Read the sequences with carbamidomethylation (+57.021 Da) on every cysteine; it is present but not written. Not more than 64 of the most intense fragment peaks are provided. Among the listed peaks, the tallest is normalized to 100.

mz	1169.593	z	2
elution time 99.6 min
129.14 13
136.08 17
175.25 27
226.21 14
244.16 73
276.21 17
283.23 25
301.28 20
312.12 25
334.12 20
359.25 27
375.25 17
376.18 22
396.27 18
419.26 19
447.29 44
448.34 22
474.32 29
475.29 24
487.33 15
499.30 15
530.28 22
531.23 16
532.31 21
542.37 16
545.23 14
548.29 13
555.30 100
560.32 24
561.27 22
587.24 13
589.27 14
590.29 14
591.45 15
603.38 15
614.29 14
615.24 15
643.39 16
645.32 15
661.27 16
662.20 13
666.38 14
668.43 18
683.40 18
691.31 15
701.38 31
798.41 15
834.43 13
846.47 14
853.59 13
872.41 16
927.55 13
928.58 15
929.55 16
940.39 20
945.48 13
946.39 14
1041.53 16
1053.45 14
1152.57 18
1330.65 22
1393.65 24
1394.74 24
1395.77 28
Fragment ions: y1 +R = 175.25; y2 +T = 276.21; y3 +V = 375.25; y4 +V = 474.32; y5 +D = 589.27; y12 = 1393.65; b3 +IDM(+15.99) = 376.18; b4 +A = 447.29; b5 +L = 560.32; b6 +T = 661.27; b8 +QG = 846.47; b9 +V = 945.48; b5-H2O = 542.37; b6-H2O = 643.39; b9-H2O = 927.55; a4 = 419.26; a5 = 532.31; y12 isotope = 1394.74
Sequence: IDM(+15.99)ALTQGVPSFM(+15.99)QVVDVVTR 0.99
Theoretical neutral mass: 2337.1709 Da; Intensity explained: 28%; Backbone bonds with an ion: 11 of 20; Observed mass: 2337.171 Da; Order not fixed by the main ion series: I1-M3, Q7-G8, P10-V16

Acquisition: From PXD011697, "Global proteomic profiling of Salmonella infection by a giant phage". Taxon: Salmonella phage SPN3US. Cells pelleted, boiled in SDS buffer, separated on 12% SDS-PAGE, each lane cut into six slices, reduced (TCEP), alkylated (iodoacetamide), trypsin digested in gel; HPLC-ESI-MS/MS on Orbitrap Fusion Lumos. The sample: material: cells; medium: M9CA medium with glucose. Digestion of the proteins employed trypsin. These spectra were measured on Orbitrap Fusion Lumos. Fragments were measured at unit resolution, so match them within 0.5 m/z.